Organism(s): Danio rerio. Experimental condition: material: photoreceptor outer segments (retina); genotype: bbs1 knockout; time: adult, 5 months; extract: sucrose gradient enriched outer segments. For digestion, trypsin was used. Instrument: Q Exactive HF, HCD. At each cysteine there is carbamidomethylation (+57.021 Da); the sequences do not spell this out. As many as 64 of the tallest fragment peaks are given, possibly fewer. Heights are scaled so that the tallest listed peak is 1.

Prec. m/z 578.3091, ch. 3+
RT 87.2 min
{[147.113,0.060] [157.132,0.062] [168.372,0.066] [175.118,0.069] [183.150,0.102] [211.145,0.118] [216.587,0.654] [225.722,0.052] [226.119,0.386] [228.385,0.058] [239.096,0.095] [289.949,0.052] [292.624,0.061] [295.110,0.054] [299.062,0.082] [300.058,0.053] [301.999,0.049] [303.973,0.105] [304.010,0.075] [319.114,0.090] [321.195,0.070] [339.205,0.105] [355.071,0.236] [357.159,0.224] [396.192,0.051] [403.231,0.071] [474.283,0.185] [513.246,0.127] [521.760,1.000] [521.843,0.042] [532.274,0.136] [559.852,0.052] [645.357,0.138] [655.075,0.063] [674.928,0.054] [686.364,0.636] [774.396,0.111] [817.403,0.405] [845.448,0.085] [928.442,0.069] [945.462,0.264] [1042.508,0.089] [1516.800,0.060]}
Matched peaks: 147.11 [y(1)]; 183.15 [a(2)]; 211.15 [b(2)]; 403.23 [y(5)]; 532.27 [y(6)]; 645.36 [b(6)]; 774.40 [y(8)]; 845.45 [y(9)]
Plausible peptides: {"LPGTIYTAAAEIEAAGGK": "90%"}
Elemental formula: C77H125N19O26
Explained intensity: 12%
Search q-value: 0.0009
Organism: Danio rerio